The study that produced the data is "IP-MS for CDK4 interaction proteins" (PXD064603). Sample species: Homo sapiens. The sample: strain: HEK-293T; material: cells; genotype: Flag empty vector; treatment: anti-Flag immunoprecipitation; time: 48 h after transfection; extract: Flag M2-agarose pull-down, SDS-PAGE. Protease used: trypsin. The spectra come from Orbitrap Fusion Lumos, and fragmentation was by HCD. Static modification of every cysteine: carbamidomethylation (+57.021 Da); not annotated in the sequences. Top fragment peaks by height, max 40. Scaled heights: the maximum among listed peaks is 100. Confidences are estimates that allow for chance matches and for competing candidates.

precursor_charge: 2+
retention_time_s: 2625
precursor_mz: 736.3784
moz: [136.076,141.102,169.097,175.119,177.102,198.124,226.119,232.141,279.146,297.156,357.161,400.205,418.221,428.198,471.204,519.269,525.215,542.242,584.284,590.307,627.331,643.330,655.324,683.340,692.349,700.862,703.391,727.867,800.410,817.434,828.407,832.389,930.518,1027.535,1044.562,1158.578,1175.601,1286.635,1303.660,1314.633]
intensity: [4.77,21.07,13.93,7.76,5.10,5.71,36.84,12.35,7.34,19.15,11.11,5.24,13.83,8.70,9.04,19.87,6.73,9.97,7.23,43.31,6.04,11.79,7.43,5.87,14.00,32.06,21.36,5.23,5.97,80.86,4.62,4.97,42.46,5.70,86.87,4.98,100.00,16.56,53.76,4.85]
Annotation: 141.10: a2, 169.10: b2, 175.12: y1, 198.12: internal PQ-28, 226.12: internal PQ, 232.14: y2, 279.15: b3-18, 297.16: b3, 357.16: internal PQM, 400.21: a4, 418.22: y3, 428.20: b4, 471.20: internal PQMN, 519.27: y4, 525.22: b5-17, 542.24: b5, 584.28: internal PQMNI, 590.31: y5, 627.33: a6, 643.33: y11-18^2+, 655.32: b6, 692.35: y12-17^2+, 700.86: y12^2+, 703.39: y6, 727.87: precursor-17^2+, 800.41: y7-17, 817.43: y7, 930.52: y8, 1027.54: y9-17, 1044.56: y9, 1158.58: y10-17, 1175.60: y10, 1286.64: y11-17, 1303.66: y11
Assignment: APQMNINIATWGR, 99%
Calculated mass: 1470.7402 Da | Precursor mass error: +1.4 ppm | Share of listed intensity explained: 96% | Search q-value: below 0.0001 | Stretches of unproven order: none